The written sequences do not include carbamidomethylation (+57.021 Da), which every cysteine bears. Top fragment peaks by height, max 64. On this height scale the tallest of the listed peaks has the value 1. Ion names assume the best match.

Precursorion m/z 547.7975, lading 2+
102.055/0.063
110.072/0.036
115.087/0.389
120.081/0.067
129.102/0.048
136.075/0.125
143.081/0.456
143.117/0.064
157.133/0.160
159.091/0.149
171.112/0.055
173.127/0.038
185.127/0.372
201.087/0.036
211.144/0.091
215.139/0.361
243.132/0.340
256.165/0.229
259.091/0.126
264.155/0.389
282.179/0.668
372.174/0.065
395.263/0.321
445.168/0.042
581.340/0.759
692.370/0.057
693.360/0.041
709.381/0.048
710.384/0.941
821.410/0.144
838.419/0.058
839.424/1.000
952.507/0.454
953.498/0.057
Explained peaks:
185.13 y1 +R(+10.01)
282.18 y2 +P
395.26 y3 +L
581.34 y4 +W
710.38 y5 +E
839.42 y6 +E
952.51 y7 +L
143.08 b2 +AA
256.17 b3 +L
692.37 y5-H2O
693.36 y5-NH3
821.41 y6-H2O
115.09 a2
211.14 LP internal
215.14 LE-CO internal
243.13 LE internal
259.09 EE internal
372.17 LEE internal
445.17 EEW internal
102.06 imm E
159.09 imm W
Proposed sequence: AALEEWLPR(+10.01)
Confidence in the match: secure
Modified residues: a heavy SILAC label on R9
Elemental formula: C44[13C]6H77N9[15N]4O14
Explained intensity: 86%
Source protein: Endonuclease III-like protein 1 (NTHL1, P78549)
Protein positions: 256-264
Protein's organism: Homo sapiens

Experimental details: The sample comes from Homo sapiens. The sample: strain: HEK293T; material: nuclear extract pull-down; extract: mononucleosome pull-down, in-gel digest; bait: H2AK119ub1 mononucleosome and unmodified H2A mononucleosome mixed. The proteins underwent trypsin digestion. Peptides were fragmented with HCD and the spectra were recorded on Q Exactive.